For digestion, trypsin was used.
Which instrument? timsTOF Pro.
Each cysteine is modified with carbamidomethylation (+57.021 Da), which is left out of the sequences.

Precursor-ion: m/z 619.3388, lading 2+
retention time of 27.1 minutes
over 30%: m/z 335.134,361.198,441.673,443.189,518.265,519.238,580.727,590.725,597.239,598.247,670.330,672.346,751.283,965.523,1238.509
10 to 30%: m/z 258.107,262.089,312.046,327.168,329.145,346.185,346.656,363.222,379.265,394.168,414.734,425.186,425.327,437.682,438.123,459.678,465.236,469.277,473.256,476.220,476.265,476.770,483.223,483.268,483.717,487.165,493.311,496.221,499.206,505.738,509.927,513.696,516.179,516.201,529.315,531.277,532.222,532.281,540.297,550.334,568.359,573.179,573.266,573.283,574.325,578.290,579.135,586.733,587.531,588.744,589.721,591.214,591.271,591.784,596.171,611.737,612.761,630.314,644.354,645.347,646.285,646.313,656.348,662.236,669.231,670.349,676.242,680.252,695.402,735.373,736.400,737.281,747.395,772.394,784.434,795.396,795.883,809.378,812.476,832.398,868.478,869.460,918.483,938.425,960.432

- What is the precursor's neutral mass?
  From (m/z − 1.00728) × 2 we get 1236.663 Da.

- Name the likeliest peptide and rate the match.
  GSKPVVPPDWR
Probability: 99%
Also possible: -

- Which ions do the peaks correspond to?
  965.523: y8, 670.330: y5, 361.198: y2, 469.277: b5, 573.283: y4, 550.334: b6-H2O, 532.281: b10^2, 868.478: y7, 483.268: y8^2, 476.220: y3

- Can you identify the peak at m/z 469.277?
  The identity of the m/z 469.277 peak is b5: the first 5 residues (GSKPV), charge 1+.

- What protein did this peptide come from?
  GTP pyrophosphokinase rsh (spoT, A0A0H3C9W6), residues 474 to 484.

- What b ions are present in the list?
  b5 and b10.

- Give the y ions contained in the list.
  y2, y3, y4, y5, y7 and y8.